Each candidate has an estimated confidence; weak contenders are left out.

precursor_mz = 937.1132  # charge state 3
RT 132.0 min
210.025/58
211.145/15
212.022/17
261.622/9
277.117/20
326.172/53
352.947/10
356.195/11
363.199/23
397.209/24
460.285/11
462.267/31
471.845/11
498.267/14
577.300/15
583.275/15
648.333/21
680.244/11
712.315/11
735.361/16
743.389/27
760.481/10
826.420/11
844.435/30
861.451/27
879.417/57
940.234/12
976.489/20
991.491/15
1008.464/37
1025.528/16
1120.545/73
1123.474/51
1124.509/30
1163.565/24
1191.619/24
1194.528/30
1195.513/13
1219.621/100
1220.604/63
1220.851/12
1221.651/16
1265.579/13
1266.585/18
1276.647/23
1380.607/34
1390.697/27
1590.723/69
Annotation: 363.199 [y3 +STR], 462.267 [y4 +V], 577.300 [y5 +D], 648.333 [y6 +A], 735.361 [y7 +S], 879.417 [y9 +GS], 1008.464 [y10 +E], 1123.474 [y11 +D], 1194.528 [y12 +A], 1265.579 [y13 +A], 1380.607 [y14 +D], 1590.723 [y16 +PI], 743.389 [b6], 844.435 [b7 +T], 991.491 [b8 +F], 1120.545 [b9 +E], 1219.621 [b10 +V], 826.420 [b7-H2O], 1191.619 [a10], 211.145 [PI internal], 277.117 [FE internal], 326.172 [EVP internal], 397.209 [PIDA internal], 583.275 [PIDAAD internal], 1266.585 [y13 isotope]
Candidate: SREAWLTFEVPIDAADEGSSADVSTR
Estimated confidence: 99%
Modified residues: none | Formula: C120H185N33O45 | Bonds covered: 16 of 25 | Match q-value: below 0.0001 | Source protein: Uncharacterized protein (LtaPh_0304900, A0A640KCT2) | Location: 1346-1371 | Observed mass: 2808.318 Da | Order taken from the database: S1-L6, P11-I12, G18-S19, S24-R26

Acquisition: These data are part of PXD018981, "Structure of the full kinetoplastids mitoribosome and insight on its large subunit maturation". The study covers Leishmania tarentolae and Trypanosoma cruzi cruzi. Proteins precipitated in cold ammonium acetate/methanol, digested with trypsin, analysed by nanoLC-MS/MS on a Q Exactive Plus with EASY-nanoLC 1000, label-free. Enzyme: trypsin. Note that fragmentation was by HCD.